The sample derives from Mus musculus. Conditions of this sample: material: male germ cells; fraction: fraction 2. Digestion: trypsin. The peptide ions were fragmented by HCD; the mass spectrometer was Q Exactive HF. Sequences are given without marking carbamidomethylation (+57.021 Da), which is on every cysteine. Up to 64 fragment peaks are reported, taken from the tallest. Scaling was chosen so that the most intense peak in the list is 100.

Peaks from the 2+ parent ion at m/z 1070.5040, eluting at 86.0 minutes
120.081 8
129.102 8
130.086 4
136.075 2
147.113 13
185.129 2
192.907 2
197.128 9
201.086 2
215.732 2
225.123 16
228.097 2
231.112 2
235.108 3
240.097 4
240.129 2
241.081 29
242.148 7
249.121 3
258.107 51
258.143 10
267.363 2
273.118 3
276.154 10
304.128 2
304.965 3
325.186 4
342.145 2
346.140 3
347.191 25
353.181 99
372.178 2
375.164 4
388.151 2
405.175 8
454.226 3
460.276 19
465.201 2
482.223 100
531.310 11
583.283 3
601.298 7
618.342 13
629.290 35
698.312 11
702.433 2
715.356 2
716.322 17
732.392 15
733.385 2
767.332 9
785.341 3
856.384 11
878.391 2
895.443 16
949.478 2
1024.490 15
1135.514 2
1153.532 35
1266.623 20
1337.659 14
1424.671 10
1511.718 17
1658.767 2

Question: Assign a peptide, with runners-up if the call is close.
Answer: (-17.03)-QLQEFSSAIEEYNSALAEK
ID confidence: 0.99

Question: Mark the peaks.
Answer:
b4: 482.223
b3: 353.181
int(QE): 258.107
b5: 629.290
y10: 1153.532
y3: 347.191
y11: 1266.623
y4: 460.276
y14: 1511.718
b6: 716.322
y8: 895.443
b2: 225.123
y7: 732.392
y9: 1024.490
y12: 1337.659
y1: 147.113
y6: 618.342
b8-H2O: 856.384
y5: 531.310
b6-H2O: 698.312
y13: 1424.671
y2-H2O: 258.143
y2: 276.154
a2: 197.128
int(QEF): 405.175
immonium F: 120.081
y1-H2O: 129.102
a5: 601.298
int(LQ): 242.148
y1-NH3: 130.086
int(QE-H2O): 240.097
a3: 325.186
int(FS): 235.108
a4: 454.226
int(NSA): 273.118
b7-H2O: 785.341
y15: 1658.767
y10-H2O: 1135.514
int(AE): 201.086
b4-NH3: 465.201
immonium Y: 136.075
y7-NH3: 715.356
int(IEE): 372.178
int(AI): 185.129

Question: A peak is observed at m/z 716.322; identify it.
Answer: The peak at m/z 716.322 is assigned to b6, which represents the first 6 residues (QLQEFS), charge 1+.

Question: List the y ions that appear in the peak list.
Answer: y1, y2, y3, y4, y5, y6, y7, y8, y9, y10, y11, y12, y13, y14 and y15.

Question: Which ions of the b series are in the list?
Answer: b2, b3, b4, b5 and b6.